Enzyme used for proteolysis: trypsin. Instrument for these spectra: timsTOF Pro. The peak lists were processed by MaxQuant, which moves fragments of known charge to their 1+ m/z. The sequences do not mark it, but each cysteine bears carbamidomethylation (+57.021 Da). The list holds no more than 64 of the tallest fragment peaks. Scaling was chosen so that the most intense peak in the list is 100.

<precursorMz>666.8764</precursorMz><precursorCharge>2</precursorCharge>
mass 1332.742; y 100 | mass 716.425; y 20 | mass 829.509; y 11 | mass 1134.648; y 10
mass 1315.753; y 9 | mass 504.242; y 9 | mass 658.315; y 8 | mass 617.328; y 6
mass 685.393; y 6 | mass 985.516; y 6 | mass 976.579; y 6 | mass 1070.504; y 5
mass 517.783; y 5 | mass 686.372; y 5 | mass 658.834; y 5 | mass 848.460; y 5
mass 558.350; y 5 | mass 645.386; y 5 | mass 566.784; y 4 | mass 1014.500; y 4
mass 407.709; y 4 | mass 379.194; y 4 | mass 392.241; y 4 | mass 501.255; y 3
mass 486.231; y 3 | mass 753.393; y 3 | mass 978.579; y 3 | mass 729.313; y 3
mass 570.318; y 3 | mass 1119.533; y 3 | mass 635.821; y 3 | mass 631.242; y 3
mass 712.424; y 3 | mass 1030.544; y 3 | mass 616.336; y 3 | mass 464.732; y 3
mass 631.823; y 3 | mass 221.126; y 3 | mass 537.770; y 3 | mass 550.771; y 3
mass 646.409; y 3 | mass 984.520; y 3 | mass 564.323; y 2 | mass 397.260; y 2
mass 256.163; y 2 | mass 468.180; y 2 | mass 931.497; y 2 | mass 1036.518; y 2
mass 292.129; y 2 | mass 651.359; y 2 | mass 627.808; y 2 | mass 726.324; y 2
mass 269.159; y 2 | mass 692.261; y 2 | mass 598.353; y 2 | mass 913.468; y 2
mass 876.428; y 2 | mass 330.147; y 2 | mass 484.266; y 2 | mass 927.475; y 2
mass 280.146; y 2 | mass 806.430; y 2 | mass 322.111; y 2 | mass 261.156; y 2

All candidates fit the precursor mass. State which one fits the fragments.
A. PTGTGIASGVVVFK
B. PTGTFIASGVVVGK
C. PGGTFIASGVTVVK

Answer B: PTGTFIASGVVVGK. Matched b and y ions by option: 2 for A, 10 for B and 0 for C.

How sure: 0.99
Fragment assignments: [(256.163, "int(GVV)"), (486.231, "b5-H2O"), (504.242, "b5"), (558.350, "y6"), (617.328, "b6"), (645.386, "y7"), (716.425, "y8"), (829.509, "y9"), (913.468, "b10-H2O"), (931.497, "b10"), (976.579, "y10"), (1030.544, "b11"), (1134.648, "y12"), (1332.742, "precursor")]